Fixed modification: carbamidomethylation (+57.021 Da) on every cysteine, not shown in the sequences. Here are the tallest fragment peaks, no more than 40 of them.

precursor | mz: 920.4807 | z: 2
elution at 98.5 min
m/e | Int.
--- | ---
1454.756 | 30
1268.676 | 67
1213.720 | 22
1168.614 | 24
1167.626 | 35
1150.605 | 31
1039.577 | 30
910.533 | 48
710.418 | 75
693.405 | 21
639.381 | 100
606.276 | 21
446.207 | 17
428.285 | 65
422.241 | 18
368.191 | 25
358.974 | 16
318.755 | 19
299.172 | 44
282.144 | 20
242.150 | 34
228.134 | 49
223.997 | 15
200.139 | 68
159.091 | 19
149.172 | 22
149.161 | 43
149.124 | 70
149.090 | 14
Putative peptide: NLASWTQESIAPNPLAK
Reliability: 99%
Calculated mass: 1838.9527 Da; Error: -3.2 ppm; Matched intensity: 68%; Cleavages seen: 10 of 16; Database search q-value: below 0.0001; Protein match: Protein OSCP1 (OSCP1, Q8WVF1); Position in protein: 277-293; Species: Homo sapiens; Precursor neutral mass: 1838.947 Da; Order not fixed by the main ion series: N1-L2, S9-I10, P12-N13, P14-K17
Peak identities:
159.091,immonium W
200.139,a2
228.134,b2
282.144,b3-NH3
299.172,b3
368.191,b4-H2O
422.241,int(PNPL)
428.285,y4
639.381,y6
710.418,y7
910.533,y9
1039.577,y10
1150.605,y11-NH3
1167.626,y11
1268.676,y12
1454.756,y13

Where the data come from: The sample derives from Homo sapiens. Recorded for this sample: material: retinal pigment epithelium, organelle-enriched fraction; clinical group: early AMD (Minnesota Grading System stage 2). Protein cleavage by trypsin. The instrument was Orbitrap Fusion Lumos.